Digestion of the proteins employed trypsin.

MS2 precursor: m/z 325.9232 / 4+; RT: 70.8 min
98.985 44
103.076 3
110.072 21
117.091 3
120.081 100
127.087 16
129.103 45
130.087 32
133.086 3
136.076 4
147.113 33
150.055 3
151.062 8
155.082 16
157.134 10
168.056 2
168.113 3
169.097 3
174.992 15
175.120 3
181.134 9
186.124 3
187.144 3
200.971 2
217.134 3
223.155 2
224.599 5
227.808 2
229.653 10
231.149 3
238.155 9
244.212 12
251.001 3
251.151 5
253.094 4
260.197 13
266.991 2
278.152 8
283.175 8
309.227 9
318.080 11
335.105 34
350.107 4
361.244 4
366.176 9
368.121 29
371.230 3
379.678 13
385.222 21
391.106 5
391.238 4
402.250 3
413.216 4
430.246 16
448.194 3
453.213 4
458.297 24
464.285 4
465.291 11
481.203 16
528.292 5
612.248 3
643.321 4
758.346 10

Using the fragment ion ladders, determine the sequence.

Precursor record: m/z 325.9232 | charge 4+ | neutral mass 1299.664 Da.

Here is the y series, read from the C-terminus and starting from water plus a proton (19.018):
y1 147.113: +128.095 = K
y2 278.152: +131.039 = M
y3 391.238: +113.086 = L/I
y4 528.292: +137.054 = H
y5 643.321: +115.029 = D
y6 758.346: +115.025 = D
Gap from the last y ion to MH+: 542.32 = an unassigned stretch

b series (read from the N-terminus; start 1.007, a proton):
b2 186.124: +185.117 = a gap that could be G + K
b3 283.175: +97.051 = P
b4 430.246: +147.071 = F

From b 430.246, y 758.346 and the neutral mass: 113.09 = L/I

The steps fix (185.117 Da)PFLDDHLMK, where a mass stands for residues that they leave open. Mass does not tell L from I, so L stands for either.

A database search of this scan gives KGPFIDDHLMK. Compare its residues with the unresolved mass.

KG weighs 185.116, for the gap of 185.117.
Whole peptide: calculated 1299.665 Da, measured 1299.664.

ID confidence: 99%
Matched peaks: 147.113 y1 | 278.152 y2 | 391.238 y3 | 528.292 y4 | 643.321 y5 | 758.346 y6 | 379.678 y6^2 | 186.124 b2 | 283.175 b3 | 430.246 b4 | 129.103 y1-H2O | 130.087 y1-NH3 | 168.113 b2-H2O | 169.097 b2-NH3 | 133.086 b3-H2O^2 | 413.216 b4-NH3 | 402.250 a4 | 366.176 int. DHL | 368.121 int. DDH | 481.203 int. IDDH | 110.072 imm(H) | 120.081 imm(F)